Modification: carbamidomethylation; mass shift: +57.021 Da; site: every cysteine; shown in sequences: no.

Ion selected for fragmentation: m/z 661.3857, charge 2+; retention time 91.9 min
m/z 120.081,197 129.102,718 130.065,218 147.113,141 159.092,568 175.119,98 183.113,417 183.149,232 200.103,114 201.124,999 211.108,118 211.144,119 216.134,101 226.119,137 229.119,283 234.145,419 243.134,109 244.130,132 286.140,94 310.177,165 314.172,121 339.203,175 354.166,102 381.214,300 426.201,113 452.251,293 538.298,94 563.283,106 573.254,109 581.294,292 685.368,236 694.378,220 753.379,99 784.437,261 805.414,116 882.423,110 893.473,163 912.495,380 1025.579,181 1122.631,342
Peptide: KAPLQVFSYLR, probability 0.99
Mods: none
Precursor error: +1.1 ppm
Matched intensity: 26%
Bonds covered: 7 of 10
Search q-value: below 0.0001
Residues whose order the peaks leave open: K1-A2, S8-L10
Peaks accounted for:
y1 +R: 175.12
y4 +SYL: 538.30
y5 +F: 685.37
y6 +V: 784.44
y7 +Q: 912.50
y8 +L: 1025.58
y9 +P: 1122.63
b2-NH3: 183.11
internal PLQ: 339.20
imm(F): 120.08
Another precursor seems to contribute: EVVADKEEWAQIEAFSK [z=3] - y1 147.11, b2 229.12, y2 234.15, y3 381.21, y4 452.25, y5 581.29, y6 694.38, y8 893.47

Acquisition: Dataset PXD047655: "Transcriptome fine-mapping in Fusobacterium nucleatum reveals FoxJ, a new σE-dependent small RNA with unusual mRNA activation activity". Taxon: Fusobacterium nucleatum subsp. nucleatum ATCC 23726. Sample details: strain: ATCC 23726; material: cells; genome: NZ_CP028109.1. For digestion, trypsin was used. Instrument: Orbitrap Fusion (fragmentation by HCD).